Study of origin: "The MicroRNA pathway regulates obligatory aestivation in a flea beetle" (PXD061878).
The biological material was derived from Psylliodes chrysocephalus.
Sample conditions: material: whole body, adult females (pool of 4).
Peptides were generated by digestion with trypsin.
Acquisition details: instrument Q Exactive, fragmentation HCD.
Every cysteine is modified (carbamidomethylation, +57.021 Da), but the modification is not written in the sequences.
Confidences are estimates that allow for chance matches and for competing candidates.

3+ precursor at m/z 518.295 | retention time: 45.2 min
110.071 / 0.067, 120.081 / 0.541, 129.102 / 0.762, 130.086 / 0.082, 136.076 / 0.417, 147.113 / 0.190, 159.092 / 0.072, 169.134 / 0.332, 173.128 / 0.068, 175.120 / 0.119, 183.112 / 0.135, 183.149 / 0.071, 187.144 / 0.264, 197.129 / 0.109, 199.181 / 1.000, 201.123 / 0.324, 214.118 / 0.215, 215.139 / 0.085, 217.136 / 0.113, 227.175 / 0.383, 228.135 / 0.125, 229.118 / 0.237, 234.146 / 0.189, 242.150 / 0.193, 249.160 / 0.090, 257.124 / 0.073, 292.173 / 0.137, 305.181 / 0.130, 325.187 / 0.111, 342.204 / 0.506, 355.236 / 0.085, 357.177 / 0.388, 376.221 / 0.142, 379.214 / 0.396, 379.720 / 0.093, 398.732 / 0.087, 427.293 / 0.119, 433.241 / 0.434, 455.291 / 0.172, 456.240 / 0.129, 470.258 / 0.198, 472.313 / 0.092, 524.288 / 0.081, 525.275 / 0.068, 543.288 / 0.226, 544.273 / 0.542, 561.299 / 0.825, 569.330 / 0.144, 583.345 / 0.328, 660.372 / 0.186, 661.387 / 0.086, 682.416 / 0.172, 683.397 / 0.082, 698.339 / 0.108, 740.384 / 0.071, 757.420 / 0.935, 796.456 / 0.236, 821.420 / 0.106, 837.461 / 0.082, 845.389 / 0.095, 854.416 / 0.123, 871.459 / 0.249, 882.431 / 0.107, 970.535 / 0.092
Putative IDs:
1. IIDLQVNPVQGAASK (prob. 99%)
Elemental formula: C68H117N19O22; Monoisotopic mass: 1551.8621 Da; Matched intensity: 74%
Ions assigned:
m/z 129.102: y1-H2O
m/z 130.086: y1-NH3
m/z 147.113: y1
m/z 169.134: internal PV-CO
m/z 197.129: internal PV
m/z 199.181: a2
m/z 201.123: internal ID-CO
m/z 214.118: internal VN
m/z 227.175: b2
m/z 228.135: internal QV
m/z 229.118: internal ID
m/z 234.146: y2
m/z 242.150: internal LQ
m/z 257.124: internal QGA
m/z 305.181: y3
m/z 325.187: internal PVQ
m/z 342.204: b3
m/z 357.177: internal DLQ
m/z 376.221: y4
m/z 379.214: y8++
m/z 427.293: a4
m/z 433.241: y5
m/z 455.291: b4
m/z 470.258: internal IDLQ
m/z 543.288: y6-H2O
m/z 544.273: y6-NH3
m/z 561.299: y6
m/z 583.345: b5
m/z 660.372: y7
m/z 682.416: b6
m/z 740.384: y8-NH3
m/z 757.420: y8
m/z 796.456: b7
m/z 871.459: y9
m/z 970.535: y10